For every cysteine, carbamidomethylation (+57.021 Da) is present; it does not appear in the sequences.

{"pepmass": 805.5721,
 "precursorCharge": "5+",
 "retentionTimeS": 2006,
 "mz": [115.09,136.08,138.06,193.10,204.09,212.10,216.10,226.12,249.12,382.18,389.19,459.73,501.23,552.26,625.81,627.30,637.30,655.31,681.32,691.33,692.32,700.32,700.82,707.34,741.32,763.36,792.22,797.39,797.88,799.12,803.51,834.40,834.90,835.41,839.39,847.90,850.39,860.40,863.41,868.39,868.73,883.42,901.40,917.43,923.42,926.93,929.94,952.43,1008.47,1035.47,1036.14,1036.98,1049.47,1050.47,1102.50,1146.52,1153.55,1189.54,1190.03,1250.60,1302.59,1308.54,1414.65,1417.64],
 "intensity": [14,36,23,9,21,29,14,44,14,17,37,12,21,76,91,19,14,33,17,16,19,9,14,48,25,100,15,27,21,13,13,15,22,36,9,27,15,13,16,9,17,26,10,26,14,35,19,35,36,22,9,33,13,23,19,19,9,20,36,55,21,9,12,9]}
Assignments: y9 (1153.55) | y10 +P (1250.60) | y10²⁺ (625.81) | y13²⁺ +SQQ (797.39) | y14²⁺ +T (847.90) | y15²⁺ +A (883.42) | y16²⁺ +S (926.93) | y17²⁺ +Y (1008.47) | y18²⁺ +G (1036.98) | y25²⁺ (1417.64) | b6 (637.30) | y11-NH3²⁺ (681.32) | y14-NH3²⁺ (839.39) | b17-H2O²⁺ (850.39) | internal-PSTSQ (501.23) | immonium Y (136.08)
Top hit: PHAAYPNPGPSTSQPQSSM(+15.99)GYSATSQQPPQYSHQTHR
Reliability: very likely
Modified residues: oxidation on M19; Formula: C171H251N53O59S; Monoisotopic mass: 4022.7990 Da; Cleavages seen: 10 of 36; Protein match: Cyclin-dependent kinase 8 (CDK8, P49336); Protein positions: 427-463; Species: Homo sapiens; Observed mass: 4022.824 Da

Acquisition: The sample under study is from Homo sapiens. Fragmentation: HCD.